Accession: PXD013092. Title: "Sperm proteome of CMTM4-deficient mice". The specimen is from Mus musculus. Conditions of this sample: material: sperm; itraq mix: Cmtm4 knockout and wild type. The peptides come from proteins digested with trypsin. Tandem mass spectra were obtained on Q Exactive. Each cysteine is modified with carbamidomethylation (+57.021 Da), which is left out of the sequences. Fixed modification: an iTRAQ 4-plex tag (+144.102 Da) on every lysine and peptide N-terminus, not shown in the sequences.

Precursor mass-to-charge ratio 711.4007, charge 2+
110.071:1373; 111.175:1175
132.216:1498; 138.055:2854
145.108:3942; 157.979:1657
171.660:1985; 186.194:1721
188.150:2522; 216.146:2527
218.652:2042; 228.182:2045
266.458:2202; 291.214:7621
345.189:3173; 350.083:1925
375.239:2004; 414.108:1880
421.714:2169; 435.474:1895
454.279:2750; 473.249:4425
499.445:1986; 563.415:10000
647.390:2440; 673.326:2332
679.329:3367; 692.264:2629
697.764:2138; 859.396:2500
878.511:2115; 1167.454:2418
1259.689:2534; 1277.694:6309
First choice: AEQAEADKK
Estimated probability: 99%
Other contenders: n/a
Modified residues: only the fixed ones | Theoretical neutral mass: 1420.7887 Da | Matched intensity: 45% | Cleavages seen: 7 of 8 | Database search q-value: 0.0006 | Measured neutral mass: 1420.787 Da
Peak assignments:
110.071:1373 = ?; 111.175:1175 = ?
132.216:1498 = ?; 138.055:2854 = ?
145.108:3942 = whole tag; 157.979:1657 = ?
171.660:1985 = ?; 186.194:1721 = ?
188.150:2522 = a1+; 216.146:2527 = b1+
218.652:2042 = ?; 228.182:2045 = ?
266.458:2202 = ?; 291.214:7621 = y1+
345.189:3173 = b2+; 350.083:1925 = ?
375.239:2004 = y4++; 414.108:1880 = ?
421.714:2169 = ?; 435.474:1895 = ?
454.279:2750 = ?; 473.249:4425 = b3+
499.445:1986 = ?; 563.415:10000 = y2+
647.390:2440 = ?; 673.326:2332 = b5+
679.329:3367 = ?; 692.264:2629 = ?
697.764:2138 = ?; 859.396:2500 = b7+
878.511:2115 = y5+; 1167.454:2418 = ?
1259.689:2534 = ?; 1277.694:6309 = ?